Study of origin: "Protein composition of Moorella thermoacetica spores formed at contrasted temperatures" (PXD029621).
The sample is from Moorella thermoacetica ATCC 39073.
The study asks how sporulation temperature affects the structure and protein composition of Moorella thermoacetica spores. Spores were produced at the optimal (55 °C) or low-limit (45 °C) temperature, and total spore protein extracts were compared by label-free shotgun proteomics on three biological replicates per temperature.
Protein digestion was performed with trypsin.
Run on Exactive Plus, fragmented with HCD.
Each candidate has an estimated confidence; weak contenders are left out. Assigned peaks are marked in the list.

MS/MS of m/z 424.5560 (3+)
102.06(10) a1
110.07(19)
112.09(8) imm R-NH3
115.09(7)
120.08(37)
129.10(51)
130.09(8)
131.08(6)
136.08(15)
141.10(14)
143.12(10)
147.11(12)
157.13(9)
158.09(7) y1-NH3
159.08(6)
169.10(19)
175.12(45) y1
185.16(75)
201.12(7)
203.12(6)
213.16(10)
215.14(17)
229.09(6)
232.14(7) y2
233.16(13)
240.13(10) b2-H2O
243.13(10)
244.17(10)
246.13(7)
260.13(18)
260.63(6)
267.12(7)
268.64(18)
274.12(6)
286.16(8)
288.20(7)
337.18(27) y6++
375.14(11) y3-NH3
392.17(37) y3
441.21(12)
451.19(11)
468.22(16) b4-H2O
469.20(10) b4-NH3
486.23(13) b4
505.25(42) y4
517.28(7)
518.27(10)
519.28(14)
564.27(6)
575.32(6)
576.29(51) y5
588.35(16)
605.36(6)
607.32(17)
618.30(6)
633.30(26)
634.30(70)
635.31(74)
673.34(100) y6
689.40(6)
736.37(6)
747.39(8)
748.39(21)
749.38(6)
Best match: EKNNLPAIC[Carbamidomethyl]GR 99%
PTMs: carbamidomethylation on C9; Monoisotopic mass: 1270.6452 Da; Mass error: +0.8 ppm; Intensity explained: 34%; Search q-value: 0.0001; Residues the ladder does not order: E1-N4